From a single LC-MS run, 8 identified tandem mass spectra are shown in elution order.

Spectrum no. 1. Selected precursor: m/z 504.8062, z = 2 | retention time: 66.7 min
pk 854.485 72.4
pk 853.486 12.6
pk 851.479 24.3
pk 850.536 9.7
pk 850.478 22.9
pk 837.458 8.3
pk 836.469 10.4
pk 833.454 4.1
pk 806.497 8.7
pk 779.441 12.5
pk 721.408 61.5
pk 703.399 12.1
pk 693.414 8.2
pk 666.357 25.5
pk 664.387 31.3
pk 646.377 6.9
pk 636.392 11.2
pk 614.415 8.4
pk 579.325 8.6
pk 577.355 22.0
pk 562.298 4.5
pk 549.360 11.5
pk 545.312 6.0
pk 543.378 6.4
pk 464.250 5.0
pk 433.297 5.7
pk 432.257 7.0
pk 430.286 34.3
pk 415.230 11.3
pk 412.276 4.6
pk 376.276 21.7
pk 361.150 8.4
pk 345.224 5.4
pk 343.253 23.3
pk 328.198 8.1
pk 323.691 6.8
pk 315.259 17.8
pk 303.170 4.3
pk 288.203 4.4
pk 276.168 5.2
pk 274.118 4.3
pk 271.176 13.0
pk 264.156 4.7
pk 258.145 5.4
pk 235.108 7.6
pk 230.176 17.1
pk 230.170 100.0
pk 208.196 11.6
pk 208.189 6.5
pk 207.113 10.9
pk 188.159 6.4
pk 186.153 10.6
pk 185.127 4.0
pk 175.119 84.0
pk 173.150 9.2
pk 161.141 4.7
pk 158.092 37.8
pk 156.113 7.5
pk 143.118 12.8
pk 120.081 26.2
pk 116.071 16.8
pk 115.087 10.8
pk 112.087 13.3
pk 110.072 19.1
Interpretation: (+229.16)-LSFSGLR
Posterior probability: 99%
PTMs: a TMT 6/10/11-plex tag on the N-terminus
Formula: C43[13C]4H78N11[15N]O12
Mass error: +1.2 ppm
Cleavages seen: 6 of 6
Species: Homo sapiens
What each peak is: 112.087 (Imm-R-NH3), 120.081 (Imm-F), 158.092 (y1-NH3), 175.119 (y1), 207.113 (internal-SF-CO), 230.170 (whole tag), 235.108 (internal-SF), 258.145 (internal-SGL), 271.176 (y2-NH3), 288.203 (y2), 315.259 (a1), 328.198 (y3-NH3), 343.253 (b1), 345.224 (y3), 412.276 (b2-H2O), 415.230 (y4-NH3), 430.286 (b2), 432.257 (y4), 549.360 (a3), 562.298 (y5-NH3), 577.355 (b3), 579.325 (y5), 636.392 (a4), 646.377 (b4-H2O), 664.387 (b4), 666.357 (y6), 693.414 (a5), 703.399 (b5-H2O), 721.408 (b5)

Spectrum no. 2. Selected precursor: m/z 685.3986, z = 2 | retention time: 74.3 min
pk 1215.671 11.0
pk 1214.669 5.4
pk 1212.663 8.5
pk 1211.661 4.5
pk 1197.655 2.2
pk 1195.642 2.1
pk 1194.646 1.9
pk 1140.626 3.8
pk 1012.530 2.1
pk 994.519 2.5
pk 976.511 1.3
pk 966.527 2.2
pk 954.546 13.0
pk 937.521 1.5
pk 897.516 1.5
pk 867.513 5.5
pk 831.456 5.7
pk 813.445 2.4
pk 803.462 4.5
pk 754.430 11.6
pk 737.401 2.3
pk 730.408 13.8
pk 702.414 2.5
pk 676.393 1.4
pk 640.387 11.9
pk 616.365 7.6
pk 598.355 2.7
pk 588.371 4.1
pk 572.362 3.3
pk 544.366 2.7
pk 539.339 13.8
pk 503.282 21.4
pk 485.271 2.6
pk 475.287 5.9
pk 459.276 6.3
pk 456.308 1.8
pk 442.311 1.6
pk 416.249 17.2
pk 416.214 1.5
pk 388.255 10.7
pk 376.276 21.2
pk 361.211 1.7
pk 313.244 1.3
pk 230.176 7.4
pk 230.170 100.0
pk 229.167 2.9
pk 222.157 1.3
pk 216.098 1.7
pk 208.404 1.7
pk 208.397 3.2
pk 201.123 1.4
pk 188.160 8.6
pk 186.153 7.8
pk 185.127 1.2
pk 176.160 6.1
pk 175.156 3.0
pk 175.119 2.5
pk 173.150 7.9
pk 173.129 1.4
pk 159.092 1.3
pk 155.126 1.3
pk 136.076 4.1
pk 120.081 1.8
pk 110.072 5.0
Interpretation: (+229.16)-WSLNTYK(+229.16)
Posterior probability: 99%
PTMs: a TMT 6/10/11-plex tag on the N-terminus and a TMT 6/10/11-plex tag on K7
Formula: C59[13C]8H102N12[15N]2O16
Mass error: +1.4 ppm
Cleavages seen: 6 of 6
Species: Homo sapiens
What each peak is: 136.076 (Imm-Y), 159.092 (Imm-W), 173.129 (internal-SL-CO), 201.123 (internal-SL), 216.098 (internal-NT), 230.170 (whole tag), 376.276 (y1), 388.255 (a1), 416.214 (internal-SLNT), 416.249 (b1), 475.287 (a2), 485.271 (b2-H2O), 503.282 (b2), 539.339 (y2), 588.371 (a3), 598.355 (b3-H2O), 616.365 (b3), 640.387 (y3), 676.393 (precursor-H2O++), 702.414 (a4), 730.408 (b4), 737.401 (y4-NH3), 754.430 (y4), 803.462 (a5), 813.445 (b5-H2O), 831.456 (b5), 867.513 (y5), 937.521 (y6-NH3), 954.546 (y6), 966.527 (a6), 976.511 (b6-H2O), 994.519 (b6)

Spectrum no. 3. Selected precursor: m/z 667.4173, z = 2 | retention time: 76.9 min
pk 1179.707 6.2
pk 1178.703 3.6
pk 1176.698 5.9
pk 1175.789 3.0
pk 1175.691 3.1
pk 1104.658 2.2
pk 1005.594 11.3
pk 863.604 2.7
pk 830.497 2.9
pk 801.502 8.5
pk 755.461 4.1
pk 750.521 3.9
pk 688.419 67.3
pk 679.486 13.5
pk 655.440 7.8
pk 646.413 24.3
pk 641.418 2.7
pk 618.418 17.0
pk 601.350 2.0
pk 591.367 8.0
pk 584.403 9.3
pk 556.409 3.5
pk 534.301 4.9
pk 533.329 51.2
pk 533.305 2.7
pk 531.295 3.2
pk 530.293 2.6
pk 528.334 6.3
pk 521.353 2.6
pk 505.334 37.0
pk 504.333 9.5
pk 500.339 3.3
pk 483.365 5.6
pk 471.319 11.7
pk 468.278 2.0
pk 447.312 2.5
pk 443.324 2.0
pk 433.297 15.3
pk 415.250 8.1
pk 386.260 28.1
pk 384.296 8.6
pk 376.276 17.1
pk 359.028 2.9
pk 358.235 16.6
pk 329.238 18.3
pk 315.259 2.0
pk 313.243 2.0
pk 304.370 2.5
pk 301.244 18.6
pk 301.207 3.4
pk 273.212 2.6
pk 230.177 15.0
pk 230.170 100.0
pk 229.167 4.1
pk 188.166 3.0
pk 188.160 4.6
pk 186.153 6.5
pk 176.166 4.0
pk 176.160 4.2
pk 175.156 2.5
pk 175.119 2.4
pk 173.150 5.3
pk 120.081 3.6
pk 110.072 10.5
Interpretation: (+229.16)-VGFLPSAGK(+229.16)
Posterior probability: 99%
PTMs: a TMT 6/10/11-plex tag on the N-terminus and a TMT 6/10/11-plex tag on K9
Formula: C57[13C]8H106N12[15N]2O15
Mass error: +2.2 ppm
Cleavages seen: 8 of 8
Species: Homo sapiens
What each peak is: 120.081 (Imm-F), 230.170 (whole tag), 301.244 (a1), 329.238 (b1), 376.276 (y1), 386.260 (b2), 433.297 (y2), 504.333 (y3), 505.334 (a3), 533.329 (b3), 591.367 (y4), 618.418 (a4), 646.413 (b4), 688.419 (y5), 801.502 (y6), 830.497 (b6), 1005.594 (y8)

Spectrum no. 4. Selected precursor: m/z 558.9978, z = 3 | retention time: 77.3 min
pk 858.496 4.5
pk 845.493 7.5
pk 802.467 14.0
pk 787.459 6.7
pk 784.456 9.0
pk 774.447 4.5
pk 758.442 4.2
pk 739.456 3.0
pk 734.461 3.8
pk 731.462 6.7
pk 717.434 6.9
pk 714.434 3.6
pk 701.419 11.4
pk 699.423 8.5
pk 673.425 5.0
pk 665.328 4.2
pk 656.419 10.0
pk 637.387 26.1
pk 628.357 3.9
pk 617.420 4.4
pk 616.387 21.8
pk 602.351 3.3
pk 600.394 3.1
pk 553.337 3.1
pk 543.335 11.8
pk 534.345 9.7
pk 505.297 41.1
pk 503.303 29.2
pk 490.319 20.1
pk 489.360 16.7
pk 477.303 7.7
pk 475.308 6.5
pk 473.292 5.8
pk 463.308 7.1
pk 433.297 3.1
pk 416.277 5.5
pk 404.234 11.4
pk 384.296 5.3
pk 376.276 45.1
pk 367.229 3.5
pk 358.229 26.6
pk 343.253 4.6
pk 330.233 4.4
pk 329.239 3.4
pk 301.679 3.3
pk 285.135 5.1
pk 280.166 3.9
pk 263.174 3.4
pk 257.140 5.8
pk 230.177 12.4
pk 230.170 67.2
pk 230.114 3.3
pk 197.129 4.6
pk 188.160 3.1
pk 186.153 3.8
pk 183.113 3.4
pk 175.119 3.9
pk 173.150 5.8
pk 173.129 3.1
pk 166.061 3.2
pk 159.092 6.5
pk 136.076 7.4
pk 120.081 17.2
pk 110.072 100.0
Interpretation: (+229.16)-QFPVTVHFNK(+229.16)
Posterior probability: 99%
PTMs: a TMT 6/10/11-plex tag on the N-terminus and a TMT 6/10/11-plex tag on K10
Formula: C74[13C]8H125N17[15N]2O18
Mass error: +3.4 ppm
Cleavages seen: 9 of 9
Species: Homo sapiens
What each peak is: 110.072 (Imm-H), 120.081 (Imm-F), 197.129 (internal-PV), 230.170 (whole tag), 257.140 (internal-HF-CO), 285.135 (internal-HF), 330.233 (a1), 358.229 (b1), 376.276 (y1), 473.292 (y2-NH3), 477.303 (a2), 490.319 (y2), 505.297 (b2), 602.351 (b3), 637.387 (y3), 673.425 (a4), 701.419 (b4), 774.447 (y4), 784.456 (b5-H2O), 802.467 (b5)

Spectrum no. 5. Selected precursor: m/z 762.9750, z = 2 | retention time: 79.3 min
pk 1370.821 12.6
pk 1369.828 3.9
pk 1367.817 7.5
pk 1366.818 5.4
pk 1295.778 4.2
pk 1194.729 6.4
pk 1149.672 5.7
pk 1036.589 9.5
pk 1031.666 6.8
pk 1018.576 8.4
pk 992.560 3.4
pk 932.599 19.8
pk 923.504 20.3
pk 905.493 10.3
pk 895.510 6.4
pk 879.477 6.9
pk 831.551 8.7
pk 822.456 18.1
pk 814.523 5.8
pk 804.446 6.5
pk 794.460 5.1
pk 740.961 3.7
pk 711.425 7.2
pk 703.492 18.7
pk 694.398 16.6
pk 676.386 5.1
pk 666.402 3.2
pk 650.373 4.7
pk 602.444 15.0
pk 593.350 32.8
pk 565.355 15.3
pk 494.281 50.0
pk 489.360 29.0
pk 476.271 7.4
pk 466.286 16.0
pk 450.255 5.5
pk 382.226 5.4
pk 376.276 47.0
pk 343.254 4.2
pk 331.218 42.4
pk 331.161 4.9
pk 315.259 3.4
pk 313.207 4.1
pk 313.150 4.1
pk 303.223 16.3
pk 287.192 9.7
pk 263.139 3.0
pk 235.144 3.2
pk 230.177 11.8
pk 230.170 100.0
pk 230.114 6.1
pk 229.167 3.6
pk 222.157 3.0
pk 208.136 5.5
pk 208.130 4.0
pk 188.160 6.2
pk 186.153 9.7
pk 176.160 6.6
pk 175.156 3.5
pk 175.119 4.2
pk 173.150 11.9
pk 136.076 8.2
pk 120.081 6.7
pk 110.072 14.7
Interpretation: (+229.16)-TYVTQTLLK(+229.16)
Posterior probability: 99%
PTMs: a TMT 6/10/11-plex tag on the N-terminus and a TMT 6/10/11-plex tag on K9
Formula: C65[13C]8H123N13[15N]2O19
Mass error: +1.7 ppm
Cleavages seen: 8 of 8
Species: Homo sapiens
What each peak is: 136.076 (Imm-Y), 230.114 (internal-TQ), 230.170 (whole tag), 235.144 (internal-YV-CO), 263.139 (internal-YV), 303.223 (a1), 313.150 (internal-TQT-H2O), 331.161 (internal-TQT), 331.218 (b1), 376.276 (y1), 466.286 (a2), 476.271 (b2-H2O), 489.360 (y2), 494.281 (b2), 565.355 (a3), 593.350 (b3), 602.444 (y3), 666.402 (a4), 676.386 (b4-H2O), 694.398 (b4), 703.492 (y4), 794.460 (a5), 804.446 (b5-H2O), 814.523 (y5-NH3), 822.456 (b5), 831.551 (y5), 895.510 (a6), 905.493 (b6-H2O), 923.504 (b6), 932.599 (y6), 1018.576 (b7-H2O), 1031.666 (y7), 1036.589 (b7), 1149.672 (b8), 1194.729 (y8)

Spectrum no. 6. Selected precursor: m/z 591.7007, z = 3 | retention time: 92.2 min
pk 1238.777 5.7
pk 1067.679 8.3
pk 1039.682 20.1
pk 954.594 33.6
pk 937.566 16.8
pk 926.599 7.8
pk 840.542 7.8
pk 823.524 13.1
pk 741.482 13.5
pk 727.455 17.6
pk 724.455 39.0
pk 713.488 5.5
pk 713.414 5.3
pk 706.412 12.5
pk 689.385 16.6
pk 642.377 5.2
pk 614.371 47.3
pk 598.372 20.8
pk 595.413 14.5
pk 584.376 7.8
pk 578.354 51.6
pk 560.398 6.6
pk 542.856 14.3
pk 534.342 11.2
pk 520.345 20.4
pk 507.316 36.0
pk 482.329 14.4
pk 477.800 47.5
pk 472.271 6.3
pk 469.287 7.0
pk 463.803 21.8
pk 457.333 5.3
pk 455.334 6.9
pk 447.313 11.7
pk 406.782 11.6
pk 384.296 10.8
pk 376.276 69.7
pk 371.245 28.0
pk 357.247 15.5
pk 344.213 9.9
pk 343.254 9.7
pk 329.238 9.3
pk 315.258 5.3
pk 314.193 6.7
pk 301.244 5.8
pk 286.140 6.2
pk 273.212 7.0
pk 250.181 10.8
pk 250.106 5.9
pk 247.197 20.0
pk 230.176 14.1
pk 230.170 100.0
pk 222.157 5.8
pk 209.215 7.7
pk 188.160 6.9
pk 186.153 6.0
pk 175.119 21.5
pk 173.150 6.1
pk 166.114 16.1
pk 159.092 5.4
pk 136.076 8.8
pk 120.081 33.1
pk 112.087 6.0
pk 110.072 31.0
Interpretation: (+229.16)-LRLEVNLQAMK(+229.16)
Posterior probability: 99%
PTMs: a TMT 6/10/11-plex tag on the N-terminus and a TMT 6/10/11-plex tag on K11
Formula: C73[13C]8H143N19[15N]2O20S
Mass error: +3.1 ppm
Cleavages seen: 8 of 10
Species: Homo sapiens
What each peak is: 112.087 (Imm-R-NH3), 230.170 (whole tag), 250.181 (b2++), 315.258 (a1), 343.254 (b1), 371.245 (b4++), 376.276 (y1), 469.287 (b6-NH3++), 477.800 (b6++), 482.329 (b2-NH3), 507.316 (y2), 534.342 (b7++), 578.354 (y3), 595.413 (b3-NH3), 598.372 (b8++), 689.385 (y4-NH3), 706.412 (y4), 713.488 (a4), 724.455 (b4-NH3), 741.482 (b4), 823.524 (b5-NH3), 926.599 (a6), 937.566 (b6-NH3), 954.594 (b6), 1039.682 (a7), 1067.679 (b7)

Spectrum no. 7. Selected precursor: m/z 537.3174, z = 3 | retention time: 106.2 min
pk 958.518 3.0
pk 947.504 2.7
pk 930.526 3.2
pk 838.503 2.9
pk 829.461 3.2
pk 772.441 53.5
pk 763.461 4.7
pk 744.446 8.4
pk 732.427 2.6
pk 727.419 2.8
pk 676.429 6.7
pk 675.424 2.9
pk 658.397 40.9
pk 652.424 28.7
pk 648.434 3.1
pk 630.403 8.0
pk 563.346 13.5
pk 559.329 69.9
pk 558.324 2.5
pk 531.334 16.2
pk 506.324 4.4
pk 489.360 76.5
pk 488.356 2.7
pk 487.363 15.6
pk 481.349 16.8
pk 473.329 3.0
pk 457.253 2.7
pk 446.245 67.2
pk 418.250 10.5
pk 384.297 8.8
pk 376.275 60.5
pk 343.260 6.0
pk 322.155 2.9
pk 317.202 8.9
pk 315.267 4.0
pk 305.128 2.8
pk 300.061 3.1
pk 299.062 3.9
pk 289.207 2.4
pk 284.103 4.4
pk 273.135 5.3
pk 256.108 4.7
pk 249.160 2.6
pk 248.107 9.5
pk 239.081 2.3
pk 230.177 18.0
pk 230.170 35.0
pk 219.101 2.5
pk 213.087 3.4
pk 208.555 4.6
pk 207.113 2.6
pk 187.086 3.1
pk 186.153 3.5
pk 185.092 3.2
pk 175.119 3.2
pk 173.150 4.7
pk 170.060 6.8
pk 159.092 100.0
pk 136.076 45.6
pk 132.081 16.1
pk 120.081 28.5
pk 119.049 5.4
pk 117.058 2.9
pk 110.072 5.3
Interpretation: (+229.16)-SELVNWYLK(+229.16)
Posterior probability: 99%
PTMs: a TMT 6/10/11-plex tag on the N-terminus and a TMT 6/10/11-plex tag on K9
Formula: C71[13C]8H122N14[15N]2O19
Mass error: +1.4 ppm
Cleavages seen: 8 of 8
Species: Homo sapiens
What each peak is: 136.076 (Imm-Y), 159.092 (Imm-W), 230.170 (whole tag), 289.207 (a1), 317.202 (b1), 376.275 (y1), 418.250 (a2), 446.245 (b2), 489.360 (y2), 531.334 (a3), 559.329 (b3), 630.403 (a4), 652.424 (y3), 658.397 (b4), 744.446 (a5), 772.441 (b5), 838.503 (y4), 930.526 (a6), 958.518 (b6)

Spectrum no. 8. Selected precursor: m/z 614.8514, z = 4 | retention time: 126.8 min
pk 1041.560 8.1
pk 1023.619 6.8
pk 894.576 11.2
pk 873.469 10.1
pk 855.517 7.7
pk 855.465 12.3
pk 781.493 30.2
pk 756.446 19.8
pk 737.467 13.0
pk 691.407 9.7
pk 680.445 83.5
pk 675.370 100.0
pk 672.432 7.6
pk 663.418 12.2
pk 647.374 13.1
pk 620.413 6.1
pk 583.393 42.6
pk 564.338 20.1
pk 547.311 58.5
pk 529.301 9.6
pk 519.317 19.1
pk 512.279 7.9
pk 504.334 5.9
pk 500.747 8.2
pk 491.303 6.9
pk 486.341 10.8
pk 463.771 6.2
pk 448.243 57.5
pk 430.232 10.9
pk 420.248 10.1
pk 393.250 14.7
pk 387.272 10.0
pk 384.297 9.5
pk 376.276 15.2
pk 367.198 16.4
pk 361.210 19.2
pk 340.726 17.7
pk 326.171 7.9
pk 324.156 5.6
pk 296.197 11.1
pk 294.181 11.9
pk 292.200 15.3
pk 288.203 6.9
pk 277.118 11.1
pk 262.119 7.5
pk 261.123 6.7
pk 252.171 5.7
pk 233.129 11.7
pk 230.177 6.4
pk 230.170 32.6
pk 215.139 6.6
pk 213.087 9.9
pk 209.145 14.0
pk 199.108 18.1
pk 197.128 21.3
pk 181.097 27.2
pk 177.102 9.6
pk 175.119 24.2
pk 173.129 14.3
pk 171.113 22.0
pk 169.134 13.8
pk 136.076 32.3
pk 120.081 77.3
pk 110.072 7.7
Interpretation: (+229.16)-MSVQPTVSLGGFEITPPVVLR
Posterior probability: 99%
PTMs: a TMT 6/10/11-plex tag on the N-terminus
Formula: C109[13C]4H187N26[15N]O31S
Mass error: +2.2 ppm
Cleavages seen: 14 of 20
Species: Homo sapiens
What each peak is: 120.081 (Imm-F), 169.134 (internal-PV-CO), 171.113 (internal-LG), 175.119 (y1), 181.097 (internal-PT-H2O), 197.128 (internal-PV), 199.108 (internal-PT), 215.139 (internal-IT), 230.170 (whole tag), 262.119 (internal-GGF), 277.118 (internal-FE), 288.203 (y2), 292.200 (y5++), 294.181 (internal-PPV), 296.197 (internal-PVV), 340.726 (y6++), 361.210 (b1), 387.272 (y3), 393.250 (internal-PPVV), 420.248 (a2), 430.232 (b2-H2O), 448.243 (b2), 486.341 (y4), 519.317 (a3), 529.301 (b3-H2O), 547.311 (b3), 583.393 (y5), 647.374 (a4), 663.418 (y6-NH3), 675.370 (b4), 680.445 (y6), 781.493 (y7), 855.465 (b6-H2O), 873.469 (b6), 894.576 (y8), 1023.619 (y9), 1041.560 (b8-H2O)

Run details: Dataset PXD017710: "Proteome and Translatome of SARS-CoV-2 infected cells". The sample comes from Homo sapiens. The sample: run type: fraction series; material: cells; fraction: 7. Digested with trypsin. Which instrument and fragmentation? Q Exactive HF and HCD.